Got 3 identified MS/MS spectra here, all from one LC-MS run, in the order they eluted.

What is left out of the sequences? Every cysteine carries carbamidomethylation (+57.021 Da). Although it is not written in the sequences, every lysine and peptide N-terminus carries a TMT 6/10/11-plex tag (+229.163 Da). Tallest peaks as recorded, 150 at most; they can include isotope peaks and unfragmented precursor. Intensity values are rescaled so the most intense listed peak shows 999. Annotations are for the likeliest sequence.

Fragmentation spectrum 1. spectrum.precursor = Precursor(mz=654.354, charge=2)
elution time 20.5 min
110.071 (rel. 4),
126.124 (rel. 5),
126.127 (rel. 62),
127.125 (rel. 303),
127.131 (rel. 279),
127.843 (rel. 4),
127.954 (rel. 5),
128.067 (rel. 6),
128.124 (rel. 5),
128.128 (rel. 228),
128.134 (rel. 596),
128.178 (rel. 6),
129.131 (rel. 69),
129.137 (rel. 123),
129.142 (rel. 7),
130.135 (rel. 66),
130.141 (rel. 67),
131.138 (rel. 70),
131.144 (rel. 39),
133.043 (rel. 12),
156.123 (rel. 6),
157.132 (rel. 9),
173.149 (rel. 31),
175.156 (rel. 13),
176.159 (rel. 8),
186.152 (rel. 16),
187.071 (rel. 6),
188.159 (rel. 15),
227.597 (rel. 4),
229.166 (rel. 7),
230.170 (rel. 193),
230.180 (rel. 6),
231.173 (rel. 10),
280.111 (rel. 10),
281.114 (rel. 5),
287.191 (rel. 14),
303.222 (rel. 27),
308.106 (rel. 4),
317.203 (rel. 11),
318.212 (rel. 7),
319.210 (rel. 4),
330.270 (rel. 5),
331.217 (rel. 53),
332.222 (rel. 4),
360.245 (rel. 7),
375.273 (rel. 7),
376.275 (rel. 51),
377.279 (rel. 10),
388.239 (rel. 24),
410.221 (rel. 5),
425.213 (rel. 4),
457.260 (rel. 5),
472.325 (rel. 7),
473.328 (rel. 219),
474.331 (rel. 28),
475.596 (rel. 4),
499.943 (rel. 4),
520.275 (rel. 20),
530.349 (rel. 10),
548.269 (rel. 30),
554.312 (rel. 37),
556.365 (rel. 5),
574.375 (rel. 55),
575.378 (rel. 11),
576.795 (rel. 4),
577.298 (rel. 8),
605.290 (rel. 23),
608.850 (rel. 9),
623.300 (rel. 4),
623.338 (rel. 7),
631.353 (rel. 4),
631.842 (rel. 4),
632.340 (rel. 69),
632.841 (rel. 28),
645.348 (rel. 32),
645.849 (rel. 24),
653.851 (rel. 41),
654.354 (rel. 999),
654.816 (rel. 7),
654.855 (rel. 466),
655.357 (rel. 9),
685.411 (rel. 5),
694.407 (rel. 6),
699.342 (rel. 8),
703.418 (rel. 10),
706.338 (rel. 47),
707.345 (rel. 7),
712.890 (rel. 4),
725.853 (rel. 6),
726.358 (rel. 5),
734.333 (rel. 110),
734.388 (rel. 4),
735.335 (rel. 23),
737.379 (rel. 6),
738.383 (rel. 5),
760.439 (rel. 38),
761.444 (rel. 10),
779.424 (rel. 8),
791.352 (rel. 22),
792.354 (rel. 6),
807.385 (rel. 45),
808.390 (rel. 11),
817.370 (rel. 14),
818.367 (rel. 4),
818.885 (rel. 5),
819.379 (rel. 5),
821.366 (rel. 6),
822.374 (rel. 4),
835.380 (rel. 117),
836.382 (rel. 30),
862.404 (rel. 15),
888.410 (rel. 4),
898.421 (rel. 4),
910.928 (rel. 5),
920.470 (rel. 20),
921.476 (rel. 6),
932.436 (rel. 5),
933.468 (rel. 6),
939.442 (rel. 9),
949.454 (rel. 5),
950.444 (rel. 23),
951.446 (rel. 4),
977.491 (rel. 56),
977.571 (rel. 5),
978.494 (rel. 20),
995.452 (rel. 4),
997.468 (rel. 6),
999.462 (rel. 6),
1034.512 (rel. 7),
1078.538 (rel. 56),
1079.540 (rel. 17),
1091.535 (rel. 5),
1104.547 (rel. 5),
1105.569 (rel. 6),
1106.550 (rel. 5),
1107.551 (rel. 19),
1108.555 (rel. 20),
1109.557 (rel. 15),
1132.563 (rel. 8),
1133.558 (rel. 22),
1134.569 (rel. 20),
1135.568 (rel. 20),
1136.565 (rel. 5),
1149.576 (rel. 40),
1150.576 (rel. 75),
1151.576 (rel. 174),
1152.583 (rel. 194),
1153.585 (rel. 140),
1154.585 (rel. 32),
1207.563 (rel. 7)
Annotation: y(1) +K at 376.275, y(2) +P at 473.328, y(3) +T at 574.375, y(4) +E at 703.418, y(5) +G at 760.439, y(6) +C at 920.470, y(7) +G at 977.491, b(1) +T at 331.217, b(2) +G at 388.239, b(3) +C at 548.269, b(4) +G at 605.290, b(5) +E at 734.333, b(6) +T at 835.380, b(7) +P at 932.436, y(3)-18 at 556.365, y(4)-18 at 685.411, b(6)-18 at 817.370, a(1) at 303.222, a(2) at 360.245, a(3) at 520.275, a(4) at 577.298, a(5) at 706.338, a(6) at 807.385, precursor-18^2+ at 645.348, precursor^2+ at 654.354, Imm-C(cam) at 133.043, tag ion at 230.170, reporter at 126.124, reporter at 126.127, reporter at 127.125, reporter at 127.131, reporter at 128.124, reporter at 128.128, reporter at 128.134, reporter at 129.131, reporter at 129.137, reporter at 129.142, reporter at 130.135, reporter at 130.141, reporter at 131.138, reporter at 131.144, tag ion isotope at 231.173, b(1) isotope at 332.222, y(1) isotope at 377.279, y(2) isotope at 474.331, y(3) isotope at 575.378, precursor-18^2+ isotope at 645.849, precursor^2+ isotope at 654.855, precursor^2+ 2nd isotope at 655.357, a(5) isotope at 707.345, b(5) isotope at 735.335, y(5) isotope at 761.444, a(6) isotope at 808.390, b(6)-18 isotope at 818.367, b(6) isotope at 836.382, y(6) isotope at 921.476, y(7) isotope at 978.494
Plausible peptides:
- TGCGETPK | high
Modifications: only the fixed ones | Share of listed intensity explained: 76% | Protein match: Sarcalumenin (Srl, Q7TQ48)

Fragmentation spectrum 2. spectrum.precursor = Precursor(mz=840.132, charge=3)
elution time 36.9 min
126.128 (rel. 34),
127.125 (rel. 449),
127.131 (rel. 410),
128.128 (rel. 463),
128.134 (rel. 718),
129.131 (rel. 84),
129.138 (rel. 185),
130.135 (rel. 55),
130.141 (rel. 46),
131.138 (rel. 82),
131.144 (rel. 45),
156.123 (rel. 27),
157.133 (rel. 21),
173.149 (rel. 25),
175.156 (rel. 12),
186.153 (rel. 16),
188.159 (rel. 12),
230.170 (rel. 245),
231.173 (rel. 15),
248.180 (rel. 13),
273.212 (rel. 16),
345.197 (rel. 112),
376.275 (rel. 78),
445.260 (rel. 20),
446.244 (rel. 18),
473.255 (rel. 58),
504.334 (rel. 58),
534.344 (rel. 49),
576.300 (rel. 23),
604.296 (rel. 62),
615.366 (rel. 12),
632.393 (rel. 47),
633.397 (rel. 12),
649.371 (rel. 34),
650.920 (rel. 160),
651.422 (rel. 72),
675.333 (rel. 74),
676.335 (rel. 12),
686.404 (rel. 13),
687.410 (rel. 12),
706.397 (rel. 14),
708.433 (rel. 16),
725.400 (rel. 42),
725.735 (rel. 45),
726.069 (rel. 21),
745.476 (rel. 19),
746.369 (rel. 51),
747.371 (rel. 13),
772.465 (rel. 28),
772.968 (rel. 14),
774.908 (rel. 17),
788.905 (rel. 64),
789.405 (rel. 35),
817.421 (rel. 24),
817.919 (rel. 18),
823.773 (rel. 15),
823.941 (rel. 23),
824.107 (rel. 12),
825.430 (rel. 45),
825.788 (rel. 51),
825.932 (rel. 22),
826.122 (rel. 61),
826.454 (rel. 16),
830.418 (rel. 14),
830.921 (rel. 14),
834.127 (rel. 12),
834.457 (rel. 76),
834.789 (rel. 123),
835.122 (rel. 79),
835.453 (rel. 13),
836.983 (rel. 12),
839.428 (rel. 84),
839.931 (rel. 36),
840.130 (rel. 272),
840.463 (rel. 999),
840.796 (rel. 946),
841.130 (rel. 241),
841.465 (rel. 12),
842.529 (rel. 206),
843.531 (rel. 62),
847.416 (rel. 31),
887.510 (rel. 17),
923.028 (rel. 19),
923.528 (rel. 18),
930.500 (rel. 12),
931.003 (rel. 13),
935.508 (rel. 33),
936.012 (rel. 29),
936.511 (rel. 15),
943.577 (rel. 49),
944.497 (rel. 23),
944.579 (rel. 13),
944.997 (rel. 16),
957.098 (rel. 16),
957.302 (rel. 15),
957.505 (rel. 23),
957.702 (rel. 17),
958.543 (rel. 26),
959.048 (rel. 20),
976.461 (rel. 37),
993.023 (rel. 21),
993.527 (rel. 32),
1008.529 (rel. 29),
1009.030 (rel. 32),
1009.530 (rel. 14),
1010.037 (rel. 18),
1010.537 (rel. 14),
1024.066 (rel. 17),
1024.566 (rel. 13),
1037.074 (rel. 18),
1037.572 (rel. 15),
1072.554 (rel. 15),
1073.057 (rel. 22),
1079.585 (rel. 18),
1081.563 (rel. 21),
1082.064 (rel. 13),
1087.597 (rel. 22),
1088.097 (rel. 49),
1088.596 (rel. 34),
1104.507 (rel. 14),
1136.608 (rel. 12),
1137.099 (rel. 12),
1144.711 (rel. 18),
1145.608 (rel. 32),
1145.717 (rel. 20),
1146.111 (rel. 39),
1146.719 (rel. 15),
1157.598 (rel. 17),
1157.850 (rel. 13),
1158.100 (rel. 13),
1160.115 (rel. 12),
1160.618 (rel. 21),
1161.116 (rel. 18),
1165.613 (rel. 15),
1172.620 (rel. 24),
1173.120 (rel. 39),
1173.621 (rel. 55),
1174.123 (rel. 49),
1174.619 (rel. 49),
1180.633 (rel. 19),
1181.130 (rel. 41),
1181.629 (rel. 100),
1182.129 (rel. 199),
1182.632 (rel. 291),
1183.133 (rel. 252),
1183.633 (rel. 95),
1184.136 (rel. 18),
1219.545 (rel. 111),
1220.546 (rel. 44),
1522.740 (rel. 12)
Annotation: y(1) +K at 376.275, y(3) +SA at 534.344, y(4) +D at 649.371, y(14)^2+ at 1037.074, y(15)^2+ +T at 1087.597, y(15)^3+ at 725.400, b(1) +D at 345.197, b(2) +T at 446.244, b(8)^2+ at 706.397, b(12)^2+ at 935.508, b(13)^2+ +D at 993.023, y(7)-18 at 958.543, precursor-18^3+ at 834.127, precursor-17^3+ at 834.457, precursor^3+ at 840.130, tag ion at 230.170, reporter at 126.128, reporter at 127.125, reporter at 127.131, reporter at 128.128, reporter at 128.134, reporter at 129.131, reporter at 129.138, reporter at 130.135, reporter at 130.141, reporter at 131.138, reporter at 131.144, tag ion isotope at 231.173, y(15)^3+ isotope at 725.735, y(15)^3+ 2nd isotope at 726.069, precursor-17^3+ isotope at 834.789, precursor-17^3+ 2nd isotope at 835.122, precursor-17^3+ 3rd isotope at 835.453, b(12)^2+ isotope at 936.012, b(12)^2+ 2nd isotope at 936.511, b(13)^2+ isotope at 993.527, y(14)^2+ isotope at 1037.572, y(15)^2+ isotope at 1088.097, y(15)^2+ 2nd isotope at 1088.596
Plausible peptides:
- DTPPKREEMVLDDSAK | high
Modifications: only the fixed ones | Share of listed intensity explained: 40% | Protein match: Sarcoplasmic/endoplasmic reticulum calcium ATPase 1 (Atp2a1, Q8R429)

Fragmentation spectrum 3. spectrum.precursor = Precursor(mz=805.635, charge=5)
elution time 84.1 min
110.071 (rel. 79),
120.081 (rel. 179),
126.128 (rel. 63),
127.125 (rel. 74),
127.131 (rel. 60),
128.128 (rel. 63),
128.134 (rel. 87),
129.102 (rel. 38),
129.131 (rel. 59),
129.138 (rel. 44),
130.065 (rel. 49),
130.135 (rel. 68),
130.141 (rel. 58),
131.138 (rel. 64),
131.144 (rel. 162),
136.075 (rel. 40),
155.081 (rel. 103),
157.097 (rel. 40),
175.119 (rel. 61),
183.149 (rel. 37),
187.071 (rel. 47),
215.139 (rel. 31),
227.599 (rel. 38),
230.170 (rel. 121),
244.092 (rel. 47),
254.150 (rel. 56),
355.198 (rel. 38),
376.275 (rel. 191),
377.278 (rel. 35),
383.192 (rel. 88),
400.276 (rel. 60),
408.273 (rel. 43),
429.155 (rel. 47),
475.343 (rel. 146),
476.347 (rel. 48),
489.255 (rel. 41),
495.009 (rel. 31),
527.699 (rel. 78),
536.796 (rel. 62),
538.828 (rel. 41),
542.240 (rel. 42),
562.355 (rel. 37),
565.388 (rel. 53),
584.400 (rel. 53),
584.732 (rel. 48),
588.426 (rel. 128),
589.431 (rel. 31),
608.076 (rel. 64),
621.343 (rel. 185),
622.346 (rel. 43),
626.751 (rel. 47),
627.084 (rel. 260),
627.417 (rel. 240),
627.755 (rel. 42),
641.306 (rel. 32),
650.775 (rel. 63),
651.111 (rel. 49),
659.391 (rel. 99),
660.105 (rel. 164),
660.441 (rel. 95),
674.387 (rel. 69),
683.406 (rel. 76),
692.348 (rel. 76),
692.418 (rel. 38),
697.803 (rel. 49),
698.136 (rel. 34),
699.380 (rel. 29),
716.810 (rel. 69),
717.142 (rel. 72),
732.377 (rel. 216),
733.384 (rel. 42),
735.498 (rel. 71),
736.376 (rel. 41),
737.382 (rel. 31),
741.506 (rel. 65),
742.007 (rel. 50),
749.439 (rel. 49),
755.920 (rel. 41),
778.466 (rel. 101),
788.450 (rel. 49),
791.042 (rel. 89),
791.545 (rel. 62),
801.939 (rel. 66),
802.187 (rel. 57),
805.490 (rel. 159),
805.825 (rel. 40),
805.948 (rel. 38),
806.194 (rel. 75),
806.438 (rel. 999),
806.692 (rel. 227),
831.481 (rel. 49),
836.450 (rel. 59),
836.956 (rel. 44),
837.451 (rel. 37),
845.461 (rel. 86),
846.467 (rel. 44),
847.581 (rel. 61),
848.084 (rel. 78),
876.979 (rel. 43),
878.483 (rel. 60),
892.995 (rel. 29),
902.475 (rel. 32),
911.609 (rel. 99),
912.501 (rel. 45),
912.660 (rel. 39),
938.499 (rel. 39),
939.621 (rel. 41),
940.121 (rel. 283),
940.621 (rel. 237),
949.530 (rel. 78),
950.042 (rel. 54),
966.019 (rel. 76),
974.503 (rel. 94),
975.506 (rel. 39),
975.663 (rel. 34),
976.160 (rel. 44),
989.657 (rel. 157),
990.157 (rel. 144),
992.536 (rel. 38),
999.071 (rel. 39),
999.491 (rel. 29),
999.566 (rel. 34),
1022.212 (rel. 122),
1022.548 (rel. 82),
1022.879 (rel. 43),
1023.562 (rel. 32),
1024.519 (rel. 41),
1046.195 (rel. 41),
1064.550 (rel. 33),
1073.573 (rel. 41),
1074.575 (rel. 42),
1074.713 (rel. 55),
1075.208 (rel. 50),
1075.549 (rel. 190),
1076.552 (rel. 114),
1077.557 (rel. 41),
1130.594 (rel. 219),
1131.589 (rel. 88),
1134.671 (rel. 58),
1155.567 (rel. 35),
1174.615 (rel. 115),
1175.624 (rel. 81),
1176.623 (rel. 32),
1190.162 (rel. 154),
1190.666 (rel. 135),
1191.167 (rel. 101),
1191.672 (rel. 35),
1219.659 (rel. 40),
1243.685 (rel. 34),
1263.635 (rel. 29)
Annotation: y(1) +R at 175.119, y(11)^2+ at 836.450, y(12)^2+ +L at 892.995, y(14)^2+ +VL at 999.071, y(18)^2+ at 1190.162, b(4) at 692.418, b(5) +G at 749.439, b(6) +E at 878.483, b(7) +A at 949.530, b(8) +D at 1064.550, b(10) +QA at 1263.635, Imm-H at 110.071, Imm-F at 120.081, tag ion at 230.170, reporter at 126.128, reporter at 127.125, reporter at 127.131, reporter at 128.128, reporter at 128.134, reporter at 129.131, reporter at 129.138, reporter at 130.135, reporter at 130.141, reporter at 131.138, reporter at 131.144, y(11)^2+ isotope at 836.956, y(11)^2+ 2nd isotope at 837.451, y(14)^2+ isotope at 999.566, y(18)^2+ isotope at 1190.666, y(18)^2+ 2nd isotope at 1191.167, y(18)^2+ 3rd isotope at 1191.672
Plausible peptides:
- ITFTGEADQAPGVEPGDIVLLLQEKEHEVFQR | fairly high
Modifications: only the fixed ones | Share of listed intensity explained: 18% | Protein match: DnaJ homolog subfamily A member 2 (Dnaja2, Q9QYJ0)

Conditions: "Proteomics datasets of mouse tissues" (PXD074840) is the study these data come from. This one is from Mus musculus. Peptides were generated by digestion with trypsin. Acquisition: HCD on Orbitrap Exploris 240.